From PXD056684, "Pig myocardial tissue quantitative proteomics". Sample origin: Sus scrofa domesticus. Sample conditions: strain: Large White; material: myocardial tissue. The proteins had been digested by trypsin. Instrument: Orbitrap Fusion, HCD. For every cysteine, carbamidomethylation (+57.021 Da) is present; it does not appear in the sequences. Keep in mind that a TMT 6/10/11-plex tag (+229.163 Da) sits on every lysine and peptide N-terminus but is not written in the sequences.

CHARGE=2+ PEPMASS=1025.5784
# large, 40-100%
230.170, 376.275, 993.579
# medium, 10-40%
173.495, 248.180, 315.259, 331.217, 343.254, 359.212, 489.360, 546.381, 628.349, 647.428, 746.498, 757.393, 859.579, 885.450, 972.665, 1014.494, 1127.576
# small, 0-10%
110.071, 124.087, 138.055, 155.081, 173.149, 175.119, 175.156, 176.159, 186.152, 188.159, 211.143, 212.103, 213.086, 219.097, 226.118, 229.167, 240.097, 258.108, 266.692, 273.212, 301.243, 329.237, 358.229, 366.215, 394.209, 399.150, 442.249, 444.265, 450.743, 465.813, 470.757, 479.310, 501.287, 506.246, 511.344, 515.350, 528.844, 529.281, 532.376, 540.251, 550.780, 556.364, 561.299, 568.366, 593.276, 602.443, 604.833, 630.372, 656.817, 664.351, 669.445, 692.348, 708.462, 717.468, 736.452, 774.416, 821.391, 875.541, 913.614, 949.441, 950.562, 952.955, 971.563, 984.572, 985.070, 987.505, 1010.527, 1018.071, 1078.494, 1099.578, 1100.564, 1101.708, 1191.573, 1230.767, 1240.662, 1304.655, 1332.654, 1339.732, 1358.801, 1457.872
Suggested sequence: EM(ox)SVEQEILVTGIK
Certainty: high, 99%
Formula: C84[13C]8H158N18[15N]2O29S
Calculated monoisotopic mass: 2049.1433 Da
Precursor mass error: -0.5 ppm
Intensity explained: 61%
Bond coverage: 13 of 13
Observed mass: 2049.142 Da
Cleavage: one end was not made by the enzyme
Residues the ladder does not order: none
Annotated peaks:
376.275	y1
489.360	y2
546.381	y3
647.428	y4
746.498	y5
859.579	y6
972.665	y7
1101.708	y8
1358.801	y10
1457.872	y11
359.212	b1
506.246	b2
593.276	b3
692.348	b4
821.391	b5
949.441	b6
1078.494	b7
1191.573	b8
1304.655	b9
442.249	b2-CH4SO
529.281	b3-CH4SO
628.349	b4-CH4SO
757.393	b5-CH4SO
885.450	b6-CH4SO
1014.494	b7-CH4SO
1127.576	b8-CH4SO
1240.662	b9-CH4SO
1339.732	b10-CH4SO
331.217	a1
664.351	a4
993.579	precursor-CH4SO++
230.170	whole tag